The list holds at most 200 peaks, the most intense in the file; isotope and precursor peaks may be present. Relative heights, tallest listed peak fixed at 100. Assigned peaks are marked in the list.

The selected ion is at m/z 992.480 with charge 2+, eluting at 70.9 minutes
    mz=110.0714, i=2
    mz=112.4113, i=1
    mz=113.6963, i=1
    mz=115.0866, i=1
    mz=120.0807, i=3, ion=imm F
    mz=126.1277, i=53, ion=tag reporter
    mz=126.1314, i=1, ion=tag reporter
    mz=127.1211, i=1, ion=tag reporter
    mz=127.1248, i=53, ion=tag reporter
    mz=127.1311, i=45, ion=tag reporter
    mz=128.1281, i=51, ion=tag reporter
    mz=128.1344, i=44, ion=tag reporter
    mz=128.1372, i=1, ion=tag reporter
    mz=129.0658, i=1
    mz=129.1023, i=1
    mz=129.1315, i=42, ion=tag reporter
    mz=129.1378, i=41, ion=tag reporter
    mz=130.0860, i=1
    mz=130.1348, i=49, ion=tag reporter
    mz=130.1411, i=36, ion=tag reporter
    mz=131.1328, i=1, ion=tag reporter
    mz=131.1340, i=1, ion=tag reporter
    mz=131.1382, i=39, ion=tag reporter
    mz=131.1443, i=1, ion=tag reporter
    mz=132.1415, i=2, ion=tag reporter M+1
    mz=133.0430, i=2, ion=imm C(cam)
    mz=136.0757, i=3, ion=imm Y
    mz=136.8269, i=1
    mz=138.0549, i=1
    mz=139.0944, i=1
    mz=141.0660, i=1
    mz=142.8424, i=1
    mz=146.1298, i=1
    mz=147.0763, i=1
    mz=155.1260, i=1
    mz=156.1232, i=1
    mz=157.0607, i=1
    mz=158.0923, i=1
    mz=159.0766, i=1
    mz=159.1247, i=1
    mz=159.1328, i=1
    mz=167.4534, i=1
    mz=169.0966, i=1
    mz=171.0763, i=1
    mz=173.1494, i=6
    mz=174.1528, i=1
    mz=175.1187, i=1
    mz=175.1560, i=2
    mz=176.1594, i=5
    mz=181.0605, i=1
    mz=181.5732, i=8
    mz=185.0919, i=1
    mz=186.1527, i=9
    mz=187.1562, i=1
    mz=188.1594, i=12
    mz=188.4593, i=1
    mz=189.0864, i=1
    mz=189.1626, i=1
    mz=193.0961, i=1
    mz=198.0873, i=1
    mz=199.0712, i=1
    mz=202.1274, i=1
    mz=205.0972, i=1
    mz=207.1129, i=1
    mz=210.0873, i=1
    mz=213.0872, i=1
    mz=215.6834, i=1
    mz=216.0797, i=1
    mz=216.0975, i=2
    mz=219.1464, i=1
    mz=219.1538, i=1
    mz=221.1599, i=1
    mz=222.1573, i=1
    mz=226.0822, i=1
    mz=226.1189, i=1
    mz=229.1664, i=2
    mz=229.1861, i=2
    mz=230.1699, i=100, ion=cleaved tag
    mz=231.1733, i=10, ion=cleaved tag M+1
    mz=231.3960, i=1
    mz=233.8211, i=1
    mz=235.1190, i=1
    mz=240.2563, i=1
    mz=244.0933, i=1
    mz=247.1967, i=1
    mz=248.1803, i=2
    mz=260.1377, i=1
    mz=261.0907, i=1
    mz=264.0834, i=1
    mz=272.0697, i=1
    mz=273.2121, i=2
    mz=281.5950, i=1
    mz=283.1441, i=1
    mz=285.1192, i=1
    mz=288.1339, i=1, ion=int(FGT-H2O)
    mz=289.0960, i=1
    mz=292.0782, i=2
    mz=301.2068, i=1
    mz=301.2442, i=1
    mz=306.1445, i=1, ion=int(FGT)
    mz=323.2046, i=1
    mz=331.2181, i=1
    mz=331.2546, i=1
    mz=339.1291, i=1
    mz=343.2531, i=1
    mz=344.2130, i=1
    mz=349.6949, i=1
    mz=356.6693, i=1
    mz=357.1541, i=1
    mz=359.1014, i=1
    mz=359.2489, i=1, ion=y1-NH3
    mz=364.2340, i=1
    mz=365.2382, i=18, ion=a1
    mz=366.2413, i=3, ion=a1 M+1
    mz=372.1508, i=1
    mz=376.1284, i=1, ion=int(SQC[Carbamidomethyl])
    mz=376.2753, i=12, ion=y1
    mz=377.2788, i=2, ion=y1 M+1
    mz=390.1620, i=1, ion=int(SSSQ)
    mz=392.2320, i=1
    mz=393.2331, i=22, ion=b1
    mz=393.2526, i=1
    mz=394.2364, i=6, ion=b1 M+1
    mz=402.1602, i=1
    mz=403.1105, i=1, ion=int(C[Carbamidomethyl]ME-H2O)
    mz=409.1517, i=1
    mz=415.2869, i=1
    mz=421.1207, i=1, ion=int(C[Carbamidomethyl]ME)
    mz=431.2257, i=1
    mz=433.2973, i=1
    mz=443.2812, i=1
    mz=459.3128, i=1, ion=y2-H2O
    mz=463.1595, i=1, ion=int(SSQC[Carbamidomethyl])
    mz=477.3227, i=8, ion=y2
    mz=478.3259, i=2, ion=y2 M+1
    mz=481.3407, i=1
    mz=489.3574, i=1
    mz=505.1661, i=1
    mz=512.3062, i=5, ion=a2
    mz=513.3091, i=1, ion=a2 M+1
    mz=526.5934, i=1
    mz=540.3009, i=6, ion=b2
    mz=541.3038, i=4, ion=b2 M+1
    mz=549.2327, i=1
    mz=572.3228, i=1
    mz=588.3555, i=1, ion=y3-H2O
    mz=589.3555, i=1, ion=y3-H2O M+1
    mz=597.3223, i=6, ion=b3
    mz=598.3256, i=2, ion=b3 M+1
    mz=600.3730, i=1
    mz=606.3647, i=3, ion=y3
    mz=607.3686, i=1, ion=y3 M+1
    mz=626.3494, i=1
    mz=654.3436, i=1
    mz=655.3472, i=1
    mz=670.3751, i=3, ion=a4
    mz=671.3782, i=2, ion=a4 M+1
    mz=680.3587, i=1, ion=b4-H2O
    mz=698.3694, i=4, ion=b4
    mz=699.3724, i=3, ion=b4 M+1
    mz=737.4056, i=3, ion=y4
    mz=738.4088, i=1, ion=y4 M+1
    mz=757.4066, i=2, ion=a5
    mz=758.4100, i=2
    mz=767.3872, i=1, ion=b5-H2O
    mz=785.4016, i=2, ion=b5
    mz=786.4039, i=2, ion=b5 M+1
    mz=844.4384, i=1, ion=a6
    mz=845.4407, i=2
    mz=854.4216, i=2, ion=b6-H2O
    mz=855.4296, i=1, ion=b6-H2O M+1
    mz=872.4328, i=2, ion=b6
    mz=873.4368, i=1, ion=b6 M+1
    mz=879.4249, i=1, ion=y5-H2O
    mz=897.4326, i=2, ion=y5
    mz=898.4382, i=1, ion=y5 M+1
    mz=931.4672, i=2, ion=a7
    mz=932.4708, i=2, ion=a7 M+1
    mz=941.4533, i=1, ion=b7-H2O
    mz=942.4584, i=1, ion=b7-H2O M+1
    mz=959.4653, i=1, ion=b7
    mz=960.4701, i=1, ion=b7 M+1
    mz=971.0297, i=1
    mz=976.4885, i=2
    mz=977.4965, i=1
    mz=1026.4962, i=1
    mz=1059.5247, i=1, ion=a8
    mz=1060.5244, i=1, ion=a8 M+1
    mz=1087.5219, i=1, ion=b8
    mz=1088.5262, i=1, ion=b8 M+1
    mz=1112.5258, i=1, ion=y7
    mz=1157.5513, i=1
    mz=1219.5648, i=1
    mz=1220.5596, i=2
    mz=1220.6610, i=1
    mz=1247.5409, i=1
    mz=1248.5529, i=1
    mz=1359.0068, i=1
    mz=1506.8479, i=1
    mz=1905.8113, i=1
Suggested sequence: [TMT6plex]-YFGTSSSQC[Carbamidomethyl]METK[TMT6plex]
Estimated confidence: 99%
Explained intensity: 85% | Taxon: Mus musculus

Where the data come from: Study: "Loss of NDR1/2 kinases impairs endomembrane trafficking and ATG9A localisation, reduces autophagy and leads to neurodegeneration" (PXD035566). Organism of origin: Mus musculus. The study asks how loss of the kinases NDR1 and NDR2 in neurons affects brain proteostasis, endocytosis and autophagy. Hippocampi from five neuron-specific Ndr1/2 double knockout mice and five control littermates at postnatal day 20 were TMT 10-plex labelled and analysed for total proteome and phosphoproteome. Only two runs are deposited: one high-pH fraction of the total proteome acquired with two fragmentation methods. Recorded for this sample: strain: C57BL/6J background; material: hippocampus; time: postnatal day 20; extract: total proteome (phospho-enrichment flow-through), high-pH reversed-phase fraction; tmt mix: 5 control and 5 Ndr1/2 double knockout hippocampi; fraction: high-pH fraction 4. Enzyme used for proteolysis: trypsin. Recorded with HCD fragmentation (instrument: Orbitrap Eclipse).